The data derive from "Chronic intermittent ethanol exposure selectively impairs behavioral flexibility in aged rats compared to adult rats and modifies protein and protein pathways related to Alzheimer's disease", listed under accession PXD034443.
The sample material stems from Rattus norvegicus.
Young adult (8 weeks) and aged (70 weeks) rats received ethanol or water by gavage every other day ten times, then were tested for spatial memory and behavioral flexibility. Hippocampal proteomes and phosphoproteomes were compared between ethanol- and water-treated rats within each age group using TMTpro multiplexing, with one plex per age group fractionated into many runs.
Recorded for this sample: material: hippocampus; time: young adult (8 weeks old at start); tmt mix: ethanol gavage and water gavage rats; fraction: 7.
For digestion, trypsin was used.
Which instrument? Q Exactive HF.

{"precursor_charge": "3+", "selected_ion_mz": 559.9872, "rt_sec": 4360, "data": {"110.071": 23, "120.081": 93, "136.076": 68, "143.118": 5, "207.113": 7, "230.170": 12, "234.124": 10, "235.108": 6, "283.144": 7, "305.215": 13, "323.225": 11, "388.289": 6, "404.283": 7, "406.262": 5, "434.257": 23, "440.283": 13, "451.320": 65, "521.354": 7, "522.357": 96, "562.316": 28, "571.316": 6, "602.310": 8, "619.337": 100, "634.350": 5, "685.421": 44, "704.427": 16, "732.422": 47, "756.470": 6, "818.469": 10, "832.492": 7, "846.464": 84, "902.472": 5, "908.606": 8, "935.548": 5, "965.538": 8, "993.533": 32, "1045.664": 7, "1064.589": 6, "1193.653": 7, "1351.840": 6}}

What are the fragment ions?
y(1) +K(tmtpro) (451.320) | y(2) +A (522.357) | y(3) +Y (685.421) | y(4) +F (832.492) | b(1) +(tmtpro)-E (434.257) | b(2) +Q (562.316) | b(3) +G (619.337) | b(4) +L (732.422) | b(5) +N (846.464) | b(6) +F (993.533) | b(3)-NH3 (602.310) | a(1) (406.262) | a(4) (704.427) | a(5) (818.469) | a(6) (965.538) | int. YA-CO (207.113) | int. YA (235.108) | immonium F (120.081) | immonium Y (136.076) | tag ion (305.215)

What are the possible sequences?
1. (tmtpro)-EQGLNFYAK(tmtpro) [99%]